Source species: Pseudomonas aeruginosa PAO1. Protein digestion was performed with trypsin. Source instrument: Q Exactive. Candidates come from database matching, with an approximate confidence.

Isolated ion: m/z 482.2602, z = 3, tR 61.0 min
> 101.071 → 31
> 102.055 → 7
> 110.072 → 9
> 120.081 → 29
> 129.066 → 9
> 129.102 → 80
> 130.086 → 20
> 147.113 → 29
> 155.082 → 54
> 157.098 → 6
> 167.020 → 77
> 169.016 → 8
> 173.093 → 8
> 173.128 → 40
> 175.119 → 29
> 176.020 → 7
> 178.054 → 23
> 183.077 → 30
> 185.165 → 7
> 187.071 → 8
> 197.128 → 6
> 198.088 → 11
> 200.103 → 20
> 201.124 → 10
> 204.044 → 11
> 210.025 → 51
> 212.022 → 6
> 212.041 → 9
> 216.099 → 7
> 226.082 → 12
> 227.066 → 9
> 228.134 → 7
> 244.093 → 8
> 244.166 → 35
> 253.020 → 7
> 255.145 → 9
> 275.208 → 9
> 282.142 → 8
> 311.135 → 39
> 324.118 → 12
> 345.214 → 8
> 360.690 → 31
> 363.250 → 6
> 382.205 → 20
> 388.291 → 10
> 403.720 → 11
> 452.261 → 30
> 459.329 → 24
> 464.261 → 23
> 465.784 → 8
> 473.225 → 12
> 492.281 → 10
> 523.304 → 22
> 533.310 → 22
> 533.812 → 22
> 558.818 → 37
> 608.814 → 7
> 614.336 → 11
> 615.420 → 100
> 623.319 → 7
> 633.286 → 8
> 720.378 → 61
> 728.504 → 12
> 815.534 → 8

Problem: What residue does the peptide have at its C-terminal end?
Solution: Lysine, symbol K.

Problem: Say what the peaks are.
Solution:
m/z 147.113: y1
m/z 275.208: y2
m/z 388.291: y3
m/z 459.329: y4
m/z 615.420: y6
m/z 728.504: y7
m/z 815.534: y8
m/z 465.784: y9²⁺
m/z 523.304: y10²⁺
m/z 558.818: y11²⁺
m/z 129.102: y1-H2O
m/z 130.086: y1-NH3
m/z 614.336: y12-NH3²⁺
m/z 183.077: b2-H2O
m/z 311.135: b3-H2O
m/z 102.055: a1
m/z 173.093: a2
m/z 228.134: internal GVA
m/z 101.071: Imm-Q

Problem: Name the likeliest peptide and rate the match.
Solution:
1) EAQADDSIGVALKK: 99%

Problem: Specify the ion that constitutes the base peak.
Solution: The ion y6 gives the peak at m/z 615.420; it corresponds to the last 6 residues (GVALKK), charge 1+.

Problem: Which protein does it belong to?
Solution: Xenobiotic reductase (xenB, Q9HW45), residues 263 to 276.